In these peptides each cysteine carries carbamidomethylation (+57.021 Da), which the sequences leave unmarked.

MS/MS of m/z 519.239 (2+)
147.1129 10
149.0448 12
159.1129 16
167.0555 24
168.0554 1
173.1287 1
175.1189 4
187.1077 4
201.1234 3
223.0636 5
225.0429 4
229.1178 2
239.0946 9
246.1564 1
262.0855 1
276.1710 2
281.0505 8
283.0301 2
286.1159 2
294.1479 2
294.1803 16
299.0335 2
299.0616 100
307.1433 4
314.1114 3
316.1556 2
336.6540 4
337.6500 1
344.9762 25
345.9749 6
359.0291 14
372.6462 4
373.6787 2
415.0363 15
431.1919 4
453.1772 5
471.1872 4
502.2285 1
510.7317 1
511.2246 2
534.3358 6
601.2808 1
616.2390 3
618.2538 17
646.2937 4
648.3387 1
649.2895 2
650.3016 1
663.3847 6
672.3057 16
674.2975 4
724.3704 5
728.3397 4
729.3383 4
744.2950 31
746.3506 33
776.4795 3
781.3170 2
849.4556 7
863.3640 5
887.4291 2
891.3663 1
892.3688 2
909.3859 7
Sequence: GAYPFADFK + a sodium ion in place of a proton (+21.982 Da) (site open) [0.90]
Protein: Thiol:disulfide interchange protein (B9G79_14560, A0A1Z3NB67) | Observed mass: 1036.463 Da
Fragment assignments: y6 at 746.3506 | b7 at 744.2950 | y2 at 294.1803 | y1 at 147.1129 | internal-PFAD[Cation:Na] at 453.1772 | y3 at 431.1919 | y6-18 at 728.3397 | y2-18 at 276.1710 | y6^2 at 373.6787 | b8 at 891.3663 | y4 at 502.2285 | p-17^2 at 510.7317

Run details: Sample conditions: organism: Bdellovibrio bacteriovorus; material: cells; extract: whole cell extract; method: Q Exactive, HCD, 120 min gradient. Protease for the digest: trypsin. Fragmentation used: HCD.